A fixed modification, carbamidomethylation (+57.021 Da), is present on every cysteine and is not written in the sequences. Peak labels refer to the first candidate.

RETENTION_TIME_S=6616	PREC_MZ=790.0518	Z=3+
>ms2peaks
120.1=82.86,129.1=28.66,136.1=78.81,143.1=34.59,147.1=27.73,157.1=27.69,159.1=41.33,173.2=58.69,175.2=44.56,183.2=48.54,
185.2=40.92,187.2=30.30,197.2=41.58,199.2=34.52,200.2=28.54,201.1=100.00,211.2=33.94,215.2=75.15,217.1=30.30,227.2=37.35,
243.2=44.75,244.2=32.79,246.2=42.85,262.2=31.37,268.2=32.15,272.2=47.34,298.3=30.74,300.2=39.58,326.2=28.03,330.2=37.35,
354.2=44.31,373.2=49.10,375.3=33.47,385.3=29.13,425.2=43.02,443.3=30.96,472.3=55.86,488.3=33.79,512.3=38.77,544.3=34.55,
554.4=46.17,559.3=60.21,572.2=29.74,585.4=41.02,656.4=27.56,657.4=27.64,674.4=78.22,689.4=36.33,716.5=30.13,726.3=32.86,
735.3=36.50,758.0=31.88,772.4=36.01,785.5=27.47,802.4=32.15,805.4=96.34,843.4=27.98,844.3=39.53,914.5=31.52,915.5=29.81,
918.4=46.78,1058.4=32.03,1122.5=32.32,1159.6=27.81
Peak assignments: y_1 (175.2), y_2 (246.2), y_3 (375.3), y_4 (488.3), y_5 (559.3), y_6 (674.4), y_7 (805.4), y_8 (918.4), y_10 (1122.5), b_2 (243.2), b_5 (572.2), b_6 (735.3), y_1-H2O (157.1), y_6-H2O (656.4), y_6-NH3 (657.4), b_3-H2O (354.2), b_4-H2O (425.2), a_2 (215.2), Imm-Y (136.1)
Matches:
* EIEAEYPISITGM(+15.99)LMDAIEAR - 98%
PTMs: oxidation on M13
Molecular formula: C102H166N24O36S2
Calculated mass: 2367.1338 Da
Bonds covered: 12 of 20
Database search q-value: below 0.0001
Precursor neutral mass: 2367.134 Da

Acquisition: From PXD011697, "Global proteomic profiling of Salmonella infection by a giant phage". Conditions of this sample: organism: Salmonella enterica serovar Typhimurium; material: cells; medium: M9CA medium with glucose. The protease used was trypsin. MS instrument: Orbitrap Fusion Lumos. Fragment m/z values are accurate only to about 0.5.